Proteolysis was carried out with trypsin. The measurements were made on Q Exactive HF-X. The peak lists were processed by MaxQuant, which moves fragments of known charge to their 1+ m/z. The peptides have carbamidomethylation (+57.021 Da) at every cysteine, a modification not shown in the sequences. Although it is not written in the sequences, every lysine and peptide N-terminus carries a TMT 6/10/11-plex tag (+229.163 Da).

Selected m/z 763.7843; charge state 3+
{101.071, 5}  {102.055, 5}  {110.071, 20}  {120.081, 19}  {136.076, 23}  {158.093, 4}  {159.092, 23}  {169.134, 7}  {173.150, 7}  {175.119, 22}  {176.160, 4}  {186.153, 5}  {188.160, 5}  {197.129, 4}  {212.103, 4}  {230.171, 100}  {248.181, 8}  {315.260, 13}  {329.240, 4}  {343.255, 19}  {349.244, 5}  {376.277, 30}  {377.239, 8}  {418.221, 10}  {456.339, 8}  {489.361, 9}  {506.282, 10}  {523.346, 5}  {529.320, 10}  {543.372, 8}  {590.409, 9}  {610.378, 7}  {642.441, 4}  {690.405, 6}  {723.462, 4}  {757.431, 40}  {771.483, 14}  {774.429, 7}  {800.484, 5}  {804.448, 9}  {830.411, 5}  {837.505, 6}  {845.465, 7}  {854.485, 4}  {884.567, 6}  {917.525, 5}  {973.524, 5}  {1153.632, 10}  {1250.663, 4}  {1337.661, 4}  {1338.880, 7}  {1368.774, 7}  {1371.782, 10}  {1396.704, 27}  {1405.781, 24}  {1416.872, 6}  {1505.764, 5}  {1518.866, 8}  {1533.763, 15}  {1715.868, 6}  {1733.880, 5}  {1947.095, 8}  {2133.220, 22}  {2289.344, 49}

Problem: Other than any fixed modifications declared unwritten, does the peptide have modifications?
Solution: No, there is none to report.

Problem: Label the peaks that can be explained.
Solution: 175.119 [y1]; 418.221 [y3]; 1405.781 [y9]; 1518.866 [y10]; 1947.095 [y14]; 343.255 [b1]; 456.339 [b2]; 543.372 [b3]; 642.441 [b4]; 771.483 [b5]; 884.567 [b6]; 1338.880 [b8]; 158.093 [y1-NH3]; 315.260 [a1]; 2289.344 [prec]; 101.071 [immonium Q]; 102.055 [immonium E]; 136.076 [immonium Y]; 159.092 [immonium W]; 230.171 [whole tag]

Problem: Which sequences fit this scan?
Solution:
1. ILSVELPKIYQEGWR (0.99)

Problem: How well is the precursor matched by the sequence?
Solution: That is an error of +0.5 ppm, since the calculated m/z is 763.7839.

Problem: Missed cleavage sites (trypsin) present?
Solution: 1 found, after K8.

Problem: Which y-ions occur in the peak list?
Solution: y1, y3, y9, y10 and y14.

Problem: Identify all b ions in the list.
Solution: b1, b2, b3, b4, b5, b6 and b8.